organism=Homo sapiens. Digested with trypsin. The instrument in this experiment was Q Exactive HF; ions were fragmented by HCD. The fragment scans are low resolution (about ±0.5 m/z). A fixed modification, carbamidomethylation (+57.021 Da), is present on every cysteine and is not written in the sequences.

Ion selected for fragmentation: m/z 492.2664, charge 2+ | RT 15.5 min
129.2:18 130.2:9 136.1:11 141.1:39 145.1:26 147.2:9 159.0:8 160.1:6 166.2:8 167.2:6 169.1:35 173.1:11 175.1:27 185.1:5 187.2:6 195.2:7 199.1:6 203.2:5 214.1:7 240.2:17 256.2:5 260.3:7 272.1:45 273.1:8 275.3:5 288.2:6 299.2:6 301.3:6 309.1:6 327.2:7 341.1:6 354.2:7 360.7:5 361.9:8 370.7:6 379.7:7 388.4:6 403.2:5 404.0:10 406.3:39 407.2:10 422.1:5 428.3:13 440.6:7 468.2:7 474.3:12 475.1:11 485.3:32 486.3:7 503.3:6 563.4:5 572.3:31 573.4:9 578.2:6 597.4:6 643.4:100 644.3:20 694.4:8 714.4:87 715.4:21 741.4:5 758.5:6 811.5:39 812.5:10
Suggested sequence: ATAPTAQAPR
Est. probability: 80%
Runners-up: ATPATAQAPR (prob. 5%)
The peaks leave doubt about the order of one residue pair.
Precursor neutral mass: 982.518 Da
Explained peaks (first sequence):
| m/z | ion |
|---|---|
| 175.1 | y1 |
| 272.1 | y2 |
| 643.4 | y6 |
| 370.7 | y7²⁺ |
| 811.5 | y8 |
| 406.3 | y8²⁺ |
| 173.1 | b2 |
| 361.9 | y7-H2O²⁺ |
| 694.4 | b8-H2O |
| 145.1 | a2 |
| 644.3 | y6 isotope |
| 812.5 | y8 isotope |